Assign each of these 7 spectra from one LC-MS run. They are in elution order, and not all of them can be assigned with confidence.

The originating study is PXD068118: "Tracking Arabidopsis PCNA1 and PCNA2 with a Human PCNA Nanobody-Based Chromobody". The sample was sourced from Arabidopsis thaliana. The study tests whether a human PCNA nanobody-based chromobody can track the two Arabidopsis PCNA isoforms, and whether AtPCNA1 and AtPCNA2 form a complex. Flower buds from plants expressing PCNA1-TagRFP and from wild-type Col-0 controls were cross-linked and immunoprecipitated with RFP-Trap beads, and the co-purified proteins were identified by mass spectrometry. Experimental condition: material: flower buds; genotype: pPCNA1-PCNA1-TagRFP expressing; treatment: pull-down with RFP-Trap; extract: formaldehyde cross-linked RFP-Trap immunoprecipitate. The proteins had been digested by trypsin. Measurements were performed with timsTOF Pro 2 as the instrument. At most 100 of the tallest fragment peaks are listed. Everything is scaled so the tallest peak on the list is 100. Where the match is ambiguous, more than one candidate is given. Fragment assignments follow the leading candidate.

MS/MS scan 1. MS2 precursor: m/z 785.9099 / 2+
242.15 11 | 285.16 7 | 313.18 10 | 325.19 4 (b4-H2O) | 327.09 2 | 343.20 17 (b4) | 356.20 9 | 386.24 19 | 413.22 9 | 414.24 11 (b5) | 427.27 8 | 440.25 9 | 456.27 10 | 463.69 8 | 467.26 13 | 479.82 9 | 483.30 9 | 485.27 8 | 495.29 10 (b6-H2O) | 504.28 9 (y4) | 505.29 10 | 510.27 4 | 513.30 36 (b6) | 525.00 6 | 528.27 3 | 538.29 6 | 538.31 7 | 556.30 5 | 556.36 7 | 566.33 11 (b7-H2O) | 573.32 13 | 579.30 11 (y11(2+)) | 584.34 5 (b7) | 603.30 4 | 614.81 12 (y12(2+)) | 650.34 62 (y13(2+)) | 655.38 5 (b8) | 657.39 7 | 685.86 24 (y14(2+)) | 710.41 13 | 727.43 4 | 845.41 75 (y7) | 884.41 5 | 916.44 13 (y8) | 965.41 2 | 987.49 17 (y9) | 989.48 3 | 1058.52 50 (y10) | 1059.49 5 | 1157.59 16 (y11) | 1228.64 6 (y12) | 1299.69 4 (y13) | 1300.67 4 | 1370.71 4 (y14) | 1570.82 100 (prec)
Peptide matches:
1) TVAAAVAAAPEN(+0.98)SNKR, probability 80%
2) TVAAAVAAAPENSN(+0.98)KR, probability 10%
Too few site-determining ions to place the modification firmly.

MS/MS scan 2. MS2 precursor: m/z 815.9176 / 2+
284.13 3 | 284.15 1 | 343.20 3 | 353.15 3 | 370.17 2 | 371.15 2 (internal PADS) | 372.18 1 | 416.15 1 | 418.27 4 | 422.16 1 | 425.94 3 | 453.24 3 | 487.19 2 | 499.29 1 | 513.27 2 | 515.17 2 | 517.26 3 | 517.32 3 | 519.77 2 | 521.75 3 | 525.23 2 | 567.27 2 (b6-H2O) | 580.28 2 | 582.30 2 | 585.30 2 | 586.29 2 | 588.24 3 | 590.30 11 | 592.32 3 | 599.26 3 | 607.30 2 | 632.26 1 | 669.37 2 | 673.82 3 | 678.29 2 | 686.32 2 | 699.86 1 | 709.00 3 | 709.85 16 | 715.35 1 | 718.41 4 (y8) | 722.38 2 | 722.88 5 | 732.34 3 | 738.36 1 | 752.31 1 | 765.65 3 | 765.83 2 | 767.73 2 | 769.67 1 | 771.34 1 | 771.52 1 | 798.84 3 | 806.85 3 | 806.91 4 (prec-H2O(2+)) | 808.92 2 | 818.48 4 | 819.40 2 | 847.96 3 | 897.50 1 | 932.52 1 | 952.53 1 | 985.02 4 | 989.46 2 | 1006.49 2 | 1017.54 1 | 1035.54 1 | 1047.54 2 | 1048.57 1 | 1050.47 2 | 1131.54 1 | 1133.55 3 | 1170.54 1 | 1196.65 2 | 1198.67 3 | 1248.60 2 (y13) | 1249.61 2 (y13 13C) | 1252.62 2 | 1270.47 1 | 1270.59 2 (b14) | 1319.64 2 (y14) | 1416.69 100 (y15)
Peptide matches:
1) TLPADSNN(+0.98)VASAAGITK, probability 80%
2) TLPADSN(+0.98)NVASAAGITK, probability 15%
Too few site-determining ions to place the modification firmly.

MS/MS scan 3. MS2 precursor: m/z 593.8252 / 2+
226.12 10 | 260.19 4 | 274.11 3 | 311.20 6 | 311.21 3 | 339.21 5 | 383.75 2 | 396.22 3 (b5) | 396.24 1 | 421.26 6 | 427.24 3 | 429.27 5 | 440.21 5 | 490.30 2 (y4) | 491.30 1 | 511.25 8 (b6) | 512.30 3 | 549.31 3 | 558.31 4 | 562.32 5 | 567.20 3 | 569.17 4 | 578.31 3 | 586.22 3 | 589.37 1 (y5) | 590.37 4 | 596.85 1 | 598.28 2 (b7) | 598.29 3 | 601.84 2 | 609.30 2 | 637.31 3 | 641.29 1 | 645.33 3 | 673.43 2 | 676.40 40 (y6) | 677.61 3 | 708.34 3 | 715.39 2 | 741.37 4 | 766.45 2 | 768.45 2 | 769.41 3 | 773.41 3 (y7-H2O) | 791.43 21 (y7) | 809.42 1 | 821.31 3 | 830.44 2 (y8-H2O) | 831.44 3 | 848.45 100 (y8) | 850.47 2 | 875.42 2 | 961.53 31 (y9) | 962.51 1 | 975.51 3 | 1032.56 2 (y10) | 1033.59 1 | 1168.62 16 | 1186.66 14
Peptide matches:
1) (+26.02)-AGALGDSVTITR, probability 75%

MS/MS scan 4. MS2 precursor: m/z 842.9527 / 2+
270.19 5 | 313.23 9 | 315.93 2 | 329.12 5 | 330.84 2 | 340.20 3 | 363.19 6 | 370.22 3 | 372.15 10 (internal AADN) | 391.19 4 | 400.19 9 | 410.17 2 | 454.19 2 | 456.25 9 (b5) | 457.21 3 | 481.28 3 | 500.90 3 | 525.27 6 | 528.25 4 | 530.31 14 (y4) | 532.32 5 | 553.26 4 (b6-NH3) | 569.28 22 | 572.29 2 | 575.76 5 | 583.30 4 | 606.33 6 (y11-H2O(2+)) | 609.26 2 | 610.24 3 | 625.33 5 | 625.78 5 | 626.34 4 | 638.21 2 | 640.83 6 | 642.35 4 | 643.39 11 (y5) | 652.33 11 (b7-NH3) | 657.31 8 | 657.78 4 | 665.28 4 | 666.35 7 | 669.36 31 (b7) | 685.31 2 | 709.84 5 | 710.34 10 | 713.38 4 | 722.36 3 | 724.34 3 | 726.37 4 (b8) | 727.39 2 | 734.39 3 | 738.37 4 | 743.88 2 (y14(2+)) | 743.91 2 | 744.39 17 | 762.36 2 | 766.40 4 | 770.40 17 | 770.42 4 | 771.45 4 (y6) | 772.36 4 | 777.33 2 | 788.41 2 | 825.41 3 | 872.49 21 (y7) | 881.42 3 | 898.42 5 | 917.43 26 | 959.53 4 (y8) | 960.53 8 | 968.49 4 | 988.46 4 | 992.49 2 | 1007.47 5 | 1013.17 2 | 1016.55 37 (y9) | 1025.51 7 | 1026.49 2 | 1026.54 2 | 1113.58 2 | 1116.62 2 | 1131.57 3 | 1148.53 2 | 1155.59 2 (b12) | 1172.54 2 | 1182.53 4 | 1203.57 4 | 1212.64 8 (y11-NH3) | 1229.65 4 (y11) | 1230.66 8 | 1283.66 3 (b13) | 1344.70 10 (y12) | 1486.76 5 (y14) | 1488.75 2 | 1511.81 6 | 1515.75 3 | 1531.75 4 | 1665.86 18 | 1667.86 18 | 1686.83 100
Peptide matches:
1) VVAADNVGSTQLQNIR, probability 99%
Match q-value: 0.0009
Residues the ladder does not order: N6-V7, N14-R16

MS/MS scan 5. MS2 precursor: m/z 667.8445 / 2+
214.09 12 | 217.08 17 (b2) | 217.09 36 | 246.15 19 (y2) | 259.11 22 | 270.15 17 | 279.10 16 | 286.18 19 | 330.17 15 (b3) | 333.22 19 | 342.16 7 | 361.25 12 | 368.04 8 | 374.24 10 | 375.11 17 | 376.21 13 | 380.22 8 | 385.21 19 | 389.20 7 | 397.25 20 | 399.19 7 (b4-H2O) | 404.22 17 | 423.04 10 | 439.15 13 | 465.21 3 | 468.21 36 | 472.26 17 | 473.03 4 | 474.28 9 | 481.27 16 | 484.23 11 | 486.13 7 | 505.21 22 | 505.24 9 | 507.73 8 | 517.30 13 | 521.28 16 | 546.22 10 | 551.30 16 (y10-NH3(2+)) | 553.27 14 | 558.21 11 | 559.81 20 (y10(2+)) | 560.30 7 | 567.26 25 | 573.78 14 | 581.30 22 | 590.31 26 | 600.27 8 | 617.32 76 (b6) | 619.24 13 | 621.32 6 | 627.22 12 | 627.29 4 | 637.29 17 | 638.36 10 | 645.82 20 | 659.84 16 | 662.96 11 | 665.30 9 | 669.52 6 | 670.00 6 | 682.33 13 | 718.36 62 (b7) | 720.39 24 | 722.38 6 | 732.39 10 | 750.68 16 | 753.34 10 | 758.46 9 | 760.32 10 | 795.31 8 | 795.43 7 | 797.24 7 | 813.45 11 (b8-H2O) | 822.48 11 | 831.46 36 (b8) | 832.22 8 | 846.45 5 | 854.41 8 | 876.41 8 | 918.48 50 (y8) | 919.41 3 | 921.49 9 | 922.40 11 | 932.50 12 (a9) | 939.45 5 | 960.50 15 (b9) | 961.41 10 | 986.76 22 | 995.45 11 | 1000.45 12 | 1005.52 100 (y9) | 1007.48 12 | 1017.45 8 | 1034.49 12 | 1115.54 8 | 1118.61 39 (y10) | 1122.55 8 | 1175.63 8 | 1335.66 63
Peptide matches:
1) SEISSLTLEEAR, probability 99%
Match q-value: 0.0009
Residues the ladder does not order: S1-E2, S5-L6, A11-R12

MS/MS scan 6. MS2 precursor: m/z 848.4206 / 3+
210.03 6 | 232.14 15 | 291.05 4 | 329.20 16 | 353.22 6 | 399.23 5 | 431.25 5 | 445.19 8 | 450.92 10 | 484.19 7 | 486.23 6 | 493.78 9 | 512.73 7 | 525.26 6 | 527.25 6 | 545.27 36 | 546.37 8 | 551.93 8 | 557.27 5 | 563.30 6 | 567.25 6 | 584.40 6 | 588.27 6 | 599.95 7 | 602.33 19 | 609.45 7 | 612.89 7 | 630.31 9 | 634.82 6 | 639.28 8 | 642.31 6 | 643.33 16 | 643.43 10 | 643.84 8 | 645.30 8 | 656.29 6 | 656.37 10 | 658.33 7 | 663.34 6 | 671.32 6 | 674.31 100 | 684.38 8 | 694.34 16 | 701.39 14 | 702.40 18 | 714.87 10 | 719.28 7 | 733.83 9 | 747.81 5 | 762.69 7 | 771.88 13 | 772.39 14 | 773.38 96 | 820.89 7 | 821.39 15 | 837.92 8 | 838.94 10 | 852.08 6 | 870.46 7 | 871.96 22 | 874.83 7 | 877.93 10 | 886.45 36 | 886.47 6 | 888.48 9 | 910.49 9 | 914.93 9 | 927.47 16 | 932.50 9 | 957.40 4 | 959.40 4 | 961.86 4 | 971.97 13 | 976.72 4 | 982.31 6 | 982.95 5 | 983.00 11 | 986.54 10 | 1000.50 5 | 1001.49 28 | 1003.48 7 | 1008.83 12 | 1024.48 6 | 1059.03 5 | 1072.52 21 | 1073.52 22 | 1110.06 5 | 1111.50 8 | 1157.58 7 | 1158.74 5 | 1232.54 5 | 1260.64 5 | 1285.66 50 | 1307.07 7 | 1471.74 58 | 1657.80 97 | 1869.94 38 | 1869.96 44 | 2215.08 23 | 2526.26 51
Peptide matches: not identified

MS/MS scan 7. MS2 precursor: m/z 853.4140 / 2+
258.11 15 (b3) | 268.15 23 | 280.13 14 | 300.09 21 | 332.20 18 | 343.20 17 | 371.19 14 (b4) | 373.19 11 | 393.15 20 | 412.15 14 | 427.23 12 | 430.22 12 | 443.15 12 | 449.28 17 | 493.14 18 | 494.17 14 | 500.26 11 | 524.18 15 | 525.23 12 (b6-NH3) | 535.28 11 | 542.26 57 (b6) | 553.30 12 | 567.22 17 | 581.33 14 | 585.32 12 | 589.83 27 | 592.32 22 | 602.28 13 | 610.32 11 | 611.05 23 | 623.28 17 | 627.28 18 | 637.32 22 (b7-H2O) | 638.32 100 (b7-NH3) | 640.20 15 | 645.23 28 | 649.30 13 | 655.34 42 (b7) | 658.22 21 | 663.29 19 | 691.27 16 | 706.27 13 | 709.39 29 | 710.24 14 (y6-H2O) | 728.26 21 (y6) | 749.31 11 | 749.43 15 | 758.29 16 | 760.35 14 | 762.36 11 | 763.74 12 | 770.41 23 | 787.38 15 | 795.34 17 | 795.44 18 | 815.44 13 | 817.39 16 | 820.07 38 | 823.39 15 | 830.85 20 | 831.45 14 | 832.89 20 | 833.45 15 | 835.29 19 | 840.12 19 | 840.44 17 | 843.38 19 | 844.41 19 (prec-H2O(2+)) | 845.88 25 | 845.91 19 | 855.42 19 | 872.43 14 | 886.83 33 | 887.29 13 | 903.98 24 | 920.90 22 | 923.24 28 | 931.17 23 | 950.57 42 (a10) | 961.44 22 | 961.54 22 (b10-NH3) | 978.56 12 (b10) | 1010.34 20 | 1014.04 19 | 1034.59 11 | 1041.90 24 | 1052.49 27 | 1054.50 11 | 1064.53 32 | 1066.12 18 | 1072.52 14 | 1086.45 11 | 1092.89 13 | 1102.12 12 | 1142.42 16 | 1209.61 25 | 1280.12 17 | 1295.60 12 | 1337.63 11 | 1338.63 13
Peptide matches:
1) EGALGNIPIIAFC(+57.02)DTD, probability 65%